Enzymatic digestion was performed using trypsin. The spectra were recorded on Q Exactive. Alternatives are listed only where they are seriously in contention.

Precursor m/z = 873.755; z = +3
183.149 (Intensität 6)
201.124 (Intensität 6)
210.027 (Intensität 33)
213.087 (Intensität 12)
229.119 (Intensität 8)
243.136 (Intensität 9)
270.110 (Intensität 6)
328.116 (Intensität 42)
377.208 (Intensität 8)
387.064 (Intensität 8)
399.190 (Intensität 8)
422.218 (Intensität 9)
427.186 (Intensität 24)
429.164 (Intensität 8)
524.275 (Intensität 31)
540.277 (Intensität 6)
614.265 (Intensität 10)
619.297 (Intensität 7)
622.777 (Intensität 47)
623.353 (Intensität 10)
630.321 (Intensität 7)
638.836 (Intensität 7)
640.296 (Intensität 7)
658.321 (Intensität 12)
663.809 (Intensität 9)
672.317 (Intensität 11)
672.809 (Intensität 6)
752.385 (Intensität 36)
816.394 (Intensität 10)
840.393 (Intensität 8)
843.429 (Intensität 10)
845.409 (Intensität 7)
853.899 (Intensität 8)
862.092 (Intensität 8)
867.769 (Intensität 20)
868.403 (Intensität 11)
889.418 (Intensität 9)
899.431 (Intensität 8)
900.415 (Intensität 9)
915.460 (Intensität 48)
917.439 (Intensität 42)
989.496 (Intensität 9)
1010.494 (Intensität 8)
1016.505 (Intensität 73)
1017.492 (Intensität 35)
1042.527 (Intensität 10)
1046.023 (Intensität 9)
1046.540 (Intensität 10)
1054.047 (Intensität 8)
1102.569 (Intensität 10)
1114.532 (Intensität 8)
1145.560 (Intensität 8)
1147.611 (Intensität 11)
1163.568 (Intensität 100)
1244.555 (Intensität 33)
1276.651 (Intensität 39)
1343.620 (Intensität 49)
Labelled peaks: 377.208 y3 +TEK, 524.275 y4 +F, 623.353 y5 +V, 752.385 y6 +E, 915.460 y7 +Y, 1016.505 y8 +T, 1163.568 y9 +F, 1276.651 y10 +I, 638.836 y10^2, 816.394 b7, 917.439 b8 +T, 1244.555 b11 +PDD, 622.777 b11^2, 1343.620 b12 +V, 672.317 b12^2, 1145.560 y9-18, 630.321 y10-17^2, 899.431 b8-18, 900.415 b8-17, 614.265 b11-17^2, 663.809 b12-17^2, 867.769 p-18^3, 201.124 int(EV-28), 213.087 int(PD), 229.119 int(EV), 243.136 int(EI), 328.116 int(PDD), 427.186 int(PDDV), 429.164 int(TPDD)
Assignment: WSDGKEITPDDVIFTYEVFTEK
Estimated confidence: 0.90
Share of listed intensity explained: 71%
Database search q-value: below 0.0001
Precursor neutral mass: 2618.243 Da
Residues the ladder does not order: W1-I7, P9-D11, T20-K22